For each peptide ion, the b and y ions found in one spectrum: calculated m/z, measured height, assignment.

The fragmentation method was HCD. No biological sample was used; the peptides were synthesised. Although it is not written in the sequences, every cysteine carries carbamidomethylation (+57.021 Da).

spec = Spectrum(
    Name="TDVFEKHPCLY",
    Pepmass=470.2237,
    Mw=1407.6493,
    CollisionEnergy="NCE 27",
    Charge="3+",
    mass=[182.081, 217.082, 295.165, 316.150, 463.219, 473.726, 547.260, 552.249, 557.753, 592.261, 596.795, 614.295, 654.308, 689.308, 817.403, 857.415, 946.445, 1093.514],
    y=[94, 60, 8, 16, 3, 4, 51, 31, 82, 3, 100, 53, 85, 5, 10, 4, 19, 10],
    assignment=["y1+", "b2+", "y2+", "b3+", "b4+", "y7++", "y8++", "y4+", "b9++", "b5+", "y9++", "b10++", "y10++", "y5+", "y6+", "b7+", "y7+", "y8+"]
)

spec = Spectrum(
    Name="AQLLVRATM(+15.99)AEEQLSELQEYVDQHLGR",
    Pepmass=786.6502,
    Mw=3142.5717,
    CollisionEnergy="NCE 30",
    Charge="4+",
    mass=[175.119, 200.103, 232.140, 313.187, 345.224, 363.188, 412.722, 426.271, 482.283, 494.254, 500.784, 525.340, 536.303, 558.775, 600.824, 610.342, 622.805, 665.345, 679.347, 681.441, 725.369, 729.375, 743.868, 752.478, 785.917, 787.384, 824.437, 843.926, 853.525, 906.777, 907.955, 944.471, 972.477, 982.166, 987.501, 1000.561, 1071.598, 1116.543, 1200.641, 1244.602, 1329.683, 1357.686, 1573.760],
    y=[7, 85, 22, 30, 14, 2, 2, 6, 14, 9, 1, 2, 3, 2, 6, 22, 9, 7, 15, 2, 35, 7, 8, 2, 6, 100, 27, 17, 5, 6, 7, 11, 11, 21, 31, 10, 6, 32, 8, 22, 6, 8, 4],
    assignment=["y1+", "b2+", "y2+", "b3+", "y3+", "y6++", "y7++", "b4+", "y4+", "y8++", "b9++", "b5+", "b10++", "y9++", "b11++", "y5+", "y10++", "b12++", "y11++", "b6+", "y6+", "b13++", "y12++", "b7+", "b14++", "y13++", "y7+", "y14++", "b8+", "y23+++", "y15++", "y24+++", "y16++", "y25+++", "y8+", "b9+", "b10+", "y9+", "b11+", "y10+", "b12+", "y11+", "y13+"]
)

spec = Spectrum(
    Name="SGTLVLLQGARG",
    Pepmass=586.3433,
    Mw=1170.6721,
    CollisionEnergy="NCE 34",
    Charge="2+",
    mass=[145.061, 232.140, 246.108, 303.178, 359.193, 360.199, 458.261, 488.258, 571.345, 601.342, 714.426, 813.494, 926.578, 1027.626],
    y=[2, 3, 33, 3, 20, 26, 10, 33, 3, 55, 100, 54, 12, 1],
    assignment=["b2+", "y2+", "b3+", "y3+", "b4+", "y4+", "b5+", "y5+", "b6+", "y6+", "y7+", "y8+", "y9+", "y10+"]
)

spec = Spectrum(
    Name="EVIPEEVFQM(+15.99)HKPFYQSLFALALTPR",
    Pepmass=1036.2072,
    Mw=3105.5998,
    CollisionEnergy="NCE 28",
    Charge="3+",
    mass=[175.119, 229.118, 272.172, 342.202, 373.219, 486.303, 557.341, 670.425, 741.462, 796.409, 812.448, 876.496, 888.530, 945.025, 1001.614, 1018.543, 1082.572, 1088.646, 1156.106, 1205.641, 1216.705, 1334.683, 1379.768, 1383.210, 1623.889],
    y=[3, 100, 10, 12, 13, 10, 17, 16, 14, 3, 7, 7, 26, 7, 9, 6, 4, 19, 7, 6, 9, 4, 6, 30, 28],
    assignment=["y1+", "b2+", "y2+", "b3+", "y3+", "y4+", "y5+", "y6+", "y7+", "b7+", "y14++", "y15++", "y8+", "y16++", "y9+", "y17++", "y18++", "y10+", "y19++", "y20++", "y11+", "y22++", "y12+", "y23++", "y14+"]
)

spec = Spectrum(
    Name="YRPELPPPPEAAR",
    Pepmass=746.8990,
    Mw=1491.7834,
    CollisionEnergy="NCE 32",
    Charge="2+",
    mass=[175.119, 246.156, 317.193, 320.172, 369.201, 378.706, 417.727, 427.232, 474.269, 475.758, 543.289, 546.267, 587.317, 588.806, 624.325, 640.341, 659.351, 665.367, 737.394, 756.404, 834.447, 853.457, 947.531, 950.509, 1076.573, 1173.626, 1176.605, 1247.642, 1318.679],
    y=[30, 1, 26, 60, 4, 19, 13, 9, 2, 5, 2, 35, 5, 2, 4, 6, 35, 5, 17, 8, 82, 7, 28, 2, 2, 100, 18, 2, 10],
    assignment=["y1+", "y2+", "y3+", "b2+", "y7++", "b6++", "y8++", "b7++", "y9++", "b8++", "y5+", "b4+", "y11++", "b10++", "b11++", "y6+", "b5+", "y12++", "y7+", "b6+", "y8+", "b7+", "y9+", "b8+", "y10+", "y11+", "b10+", "b11+", "b12+"]
)

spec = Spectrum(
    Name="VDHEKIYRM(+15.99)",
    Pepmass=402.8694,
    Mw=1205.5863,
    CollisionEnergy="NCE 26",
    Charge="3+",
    mass=[166.053, 215.103, 322.154, 361.695, 363.702, 428.223, 485.218, 496.753, 554.266, 598.302, 609.299, 726.397, 855.439],
    y=[14, 4, 3, 5, 4, 3, 17, 35, 100, 7, 4, 7, 10],
    assignment=["y1+", "b2+", "y2+", "b6++", "y5++", "y6++", "y3+", "y7++", "y8++", "y4+", "b5+", "y5+", "y6+"]
)

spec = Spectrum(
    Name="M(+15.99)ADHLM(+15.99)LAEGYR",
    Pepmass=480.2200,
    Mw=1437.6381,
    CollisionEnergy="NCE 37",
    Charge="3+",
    mass=[175.119, 219.080, 292.628, 334.107, 338.182, 395.204, 471.166, 524.246, 553.277, 584.250, 595.283, 646.309, 708.367, 731.285, 844.369, 855.403, 968.487],
    y=[40, 2, 9, 10, 9, 87, 21, 100, 2, 20, 98, 1, 51, 20, 2, 8, 2],
    assignment=["y1+", "b2+", "b5++", "b3+", "y2+", "y3+", "b4+", "y4+", "y9++", "b5+", "y5+", "y11++", "y6+", "b6+", "b7+", "y7+", "y8+"]
)

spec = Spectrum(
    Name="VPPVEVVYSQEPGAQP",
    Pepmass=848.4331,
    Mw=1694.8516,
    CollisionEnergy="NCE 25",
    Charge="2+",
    mass=[116.071, 244.129, 315.166, 469.241, 522.292, 621.361, 720.429, 883.492, 1098.583, 1227.626, 1452.737],
    y=[19, 14, 5, 66, 17, 38, 32, 28, 15, 100, 16],
    assignment=["y1+", "y2+", "y3+", "y5+", "b5+", "b6+", "b7+", "b8+", "b10+", "b11+", "b14+"]
)

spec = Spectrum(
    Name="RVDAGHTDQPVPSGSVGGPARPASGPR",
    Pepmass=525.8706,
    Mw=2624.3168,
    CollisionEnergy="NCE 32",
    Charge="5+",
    mass=[303.507, 318.664, 327.490, 369.188, 371.204, 426.702, 454.757, 483.267, 483.923, 490.731, 499.262, 511.778, 539.257, 561.312, 584.315, 588.791, 604.828, 633.339, 636.321, 676.855, 725.381, 752.861, 852.396, 980.454, 1176.576, 1177.583],
    y=[1, 2, 1, 3, 3, 16, 4, 6, 9, 100, 1, 39, 12, 5, 4, 13, 4, 10, 3, 16, 90, 1, 3, 3, 2, 2],
    assignment=["y9+++", "b6++", "b9+++", "b7++", "b3+", "b8++", "y9++", "y10++", "y16+++", "b9++", "b5+", "y11++", "b10++", "y12++", "y6+", "b11++", "y13++", "y14++", "b6+", "y15++", "y16++", "b15++", "b8+", "b9+", "b11+", "b25++"]
)

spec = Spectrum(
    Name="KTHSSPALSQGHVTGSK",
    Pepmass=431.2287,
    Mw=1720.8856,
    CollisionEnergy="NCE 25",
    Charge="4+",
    mass=[147.113, 184.108, 227.624, 234.145, 271.140, 291.166, 300.823, 314.674, 319.666, 338.517, 343.185, 355.185, 367.209, 392.214, 394.547, 407.214, 411.211, 411.727, 423.558, 444.234, 450.730, 454.241, 491.282, 507.272, 519.272, 525.934, 531.938, 541.273, 542.791, 591.317, 616.313, 628.341, 634.833, 685.363, 709.363, 744.881, 813.421, 822.447, 900.453, 1013.537, 1084.575],
    y=[4, 3, 4, 2, 23, 6, 2, 5, 8, 5, 5, 24, 4, 15, 100, 10, 5, 11, 6, 2, 77, 2, 13, 64, 2, 3, 8, 21, 33, 68, 2, 4, 4, 20, 15, 2, 6, 2, 13, 5, 2],
    assignment=["y1+", "b3++", "b4++", "y2+", "b5++", "y3+", "y9+++", "y6++", "b6++", "y10+++", "y7++", "b7++", "b3+", "y4+", "y12+++", "y8++", "b12+++", "b8++", "y13+++", "b13+++", "y9++", "b4+", "y5+", "y10++", "b10++", "b16+++", "y16+++", "b5+", "y11++", "y12++", "b12++", "y6+", "y13++", "y7+", "b7+", "b15++", "y8+", "b8+", "y9+", "y10+", "y11+"]
)

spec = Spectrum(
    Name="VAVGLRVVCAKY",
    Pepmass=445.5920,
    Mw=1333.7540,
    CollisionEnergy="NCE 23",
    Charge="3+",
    mass=[171.113, 182.081, 270.181, 310.176, 504.787, 533.297, 541.244, 582.832, 618.350],
    y=[20, 1, 2, 1, 2, 32, 1, 100, 60],
    assignment=["b2+", "y1+", "b3+", "y2+", "y8++", "y9++", "y4+", "y10++", "y11++"]
)

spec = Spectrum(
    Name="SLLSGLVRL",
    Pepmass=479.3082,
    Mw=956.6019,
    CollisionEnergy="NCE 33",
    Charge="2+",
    mass=[201.123, 288.203, 314.207, 387.271, 401.239, 500.355, 557.377, 644.409, 757.493],
    y=[67, 4, 7, 7, 1, 5, 35, 100, 64],
    assignment=["b2+", "y2+", "b3+", "y3+", "b4+", "y4+", "y5+", "y6+", "y7+"]
)